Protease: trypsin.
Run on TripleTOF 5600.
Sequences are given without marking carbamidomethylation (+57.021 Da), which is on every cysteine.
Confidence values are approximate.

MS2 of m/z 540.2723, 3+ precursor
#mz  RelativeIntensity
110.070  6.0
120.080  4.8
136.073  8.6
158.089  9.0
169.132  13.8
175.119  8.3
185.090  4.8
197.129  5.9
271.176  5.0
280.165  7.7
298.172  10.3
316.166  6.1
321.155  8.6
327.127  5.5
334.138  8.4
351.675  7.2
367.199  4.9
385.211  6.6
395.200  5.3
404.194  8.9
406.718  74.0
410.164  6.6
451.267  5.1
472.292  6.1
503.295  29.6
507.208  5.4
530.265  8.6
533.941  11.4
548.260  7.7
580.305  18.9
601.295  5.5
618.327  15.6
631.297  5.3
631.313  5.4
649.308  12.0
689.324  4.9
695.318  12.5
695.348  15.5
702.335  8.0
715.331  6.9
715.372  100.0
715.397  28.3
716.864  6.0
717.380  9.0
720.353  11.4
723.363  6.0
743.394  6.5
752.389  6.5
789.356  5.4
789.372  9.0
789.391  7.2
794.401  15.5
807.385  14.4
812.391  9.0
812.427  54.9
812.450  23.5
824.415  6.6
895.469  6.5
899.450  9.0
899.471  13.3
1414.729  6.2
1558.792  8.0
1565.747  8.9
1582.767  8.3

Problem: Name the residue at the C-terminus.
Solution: Arginine (R).

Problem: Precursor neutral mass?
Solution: 1617.795 Da, which is the difference m/z − 1.00728 multiplied by 3.

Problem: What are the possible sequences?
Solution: PVTSYTASPPDNTIR
Confidence: very high

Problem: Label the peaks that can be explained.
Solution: y6 = 715.372, y7^2 = 406.718, y7 = 812.427, y4 = 503.295, y5 = 618.327, y7-H2O = 794.401, b8 = 807.385, a2 = 169.132, b6 = 649.308, b7 = 720.353, b3 = 298.172, y8 = 899.450, b8-H2O = 789.372, b5-H2O = 530.265, imm(Y) = 136.073, y1 = 175.119, b7-H2O = 702.335, b3-H2O = 280.165, b4 = 385.211, y14-H2O^2 = 752.389, b2 = 197.129, int PDN = 327.127, y5-NH3 = 601.295, b6-H2O = 631.313, y2-NH3 = 271.176, b4-H2O = 367.199, int SP = 185.090

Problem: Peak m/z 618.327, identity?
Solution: m/z 618.327 corresponds to y5, i.e. the last 5 residues (DNTIR), charge 1+.

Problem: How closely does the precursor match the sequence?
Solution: The theoretical value, m/z 540.2739, yields a relative error of -2.9 ppm.